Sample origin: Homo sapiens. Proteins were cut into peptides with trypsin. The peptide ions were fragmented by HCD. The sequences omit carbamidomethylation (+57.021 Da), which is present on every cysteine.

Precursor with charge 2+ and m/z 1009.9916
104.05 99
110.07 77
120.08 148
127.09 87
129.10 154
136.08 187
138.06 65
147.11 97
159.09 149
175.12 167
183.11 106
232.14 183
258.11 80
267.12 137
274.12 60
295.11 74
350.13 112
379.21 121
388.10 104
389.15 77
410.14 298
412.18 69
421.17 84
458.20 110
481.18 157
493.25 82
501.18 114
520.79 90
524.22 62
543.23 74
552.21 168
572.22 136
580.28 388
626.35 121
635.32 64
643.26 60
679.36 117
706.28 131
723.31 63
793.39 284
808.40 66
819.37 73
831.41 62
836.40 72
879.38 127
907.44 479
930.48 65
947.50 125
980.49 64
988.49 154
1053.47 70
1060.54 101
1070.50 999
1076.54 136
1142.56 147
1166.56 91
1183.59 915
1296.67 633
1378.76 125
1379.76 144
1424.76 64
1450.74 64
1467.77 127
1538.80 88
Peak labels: 175.12 = y1 +R; 232.14 = y2 +G; 379.21 = y3 +F; 493.25 = y4 +N; 580.28 = y5 +S; 679.36 = y6 +V; 793.39 = y7 +N; 907.44 = y8 +N; 1070.50 = y9 +Y; 1183.59 = y10 +L; 1296.67 = y11 +L; 1467.77 = y12 +K(+43.01); 1538.80 = y13 +A; 295.11 = b2 +MY; 410.14 = b3 +D; 481.18 = b4 +A; 552.21 = b5 +A; 723.31 = b6 +K(+43.01); 836.40 = b7 +L; 1053.47 = y9-NH3; 1166.56 = y10-NH3; 1450.74 = y12-NH3; 706.28 = b6-NH3; 819.37 = b7-NH3; 267.12 = a2; 524.22 = a5; 808.40 = a7; 258.11 = DAA internal; 350.13 = YDA internal; 421.17 = YDAA internal; 104.05 = Imm-M; 120.08 = Imm-F; 136.08 = Imm-Y
Match: MYDAAK(+43.01)LLYNNVSNFGR (confidence 99%)
Modified residues: carbamylation on K6; Molecular formula: C89H135N25O27S; Bonds covered: 15 of 16; Taxon: Homo sapiens; Measured neutral mass: 2017.969 Da; Order not shown by the fragments: M1-Y2